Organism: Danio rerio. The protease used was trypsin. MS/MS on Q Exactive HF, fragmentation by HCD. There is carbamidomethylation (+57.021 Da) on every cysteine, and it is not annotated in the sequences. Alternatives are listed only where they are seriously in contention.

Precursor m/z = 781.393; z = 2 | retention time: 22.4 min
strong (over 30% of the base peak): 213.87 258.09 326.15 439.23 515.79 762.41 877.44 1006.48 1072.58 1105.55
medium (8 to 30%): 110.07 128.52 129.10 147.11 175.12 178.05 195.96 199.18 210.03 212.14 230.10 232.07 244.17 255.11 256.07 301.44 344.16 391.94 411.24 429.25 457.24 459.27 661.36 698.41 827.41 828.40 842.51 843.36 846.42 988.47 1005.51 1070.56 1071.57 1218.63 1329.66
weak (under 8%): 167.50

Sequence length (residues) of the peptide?
Peptide length = 16 residues.

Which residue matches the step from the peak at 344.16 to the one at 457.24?
A difference of 113.08 is observed; it matches leucine or isoleucine (L/I), residue mass 113.08.

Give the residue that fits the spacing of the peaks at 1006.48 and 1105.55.
The step is 99.07; valine (V) has residue mass 99.07 and matches it.

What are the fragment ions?
175.12 → y1+ +R
459.27 → y4+ +GIN
661.36 → y6+ +TT
762.41 → y7+ +T
877.44 → y8+ +N[+0.9840]
1006.48 → y9+ +E
1105.55 → y10+ +V
1218.63 → y11+ +I
344.16 → b5+
457.24 → b6+ +I
988.47 → y9-H2O+
326.15 → b5-H2O+
439.23 → b6-H2O+
429.25 → a6+

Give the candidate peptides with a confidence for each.
1. AGGGTIVEN[+0.9840]TTTGINR (0.99)

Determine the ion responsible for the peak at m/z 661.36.
That's y6+ at m/z 661.36, in other words the last 6 residues (TTGINR), charge 1+.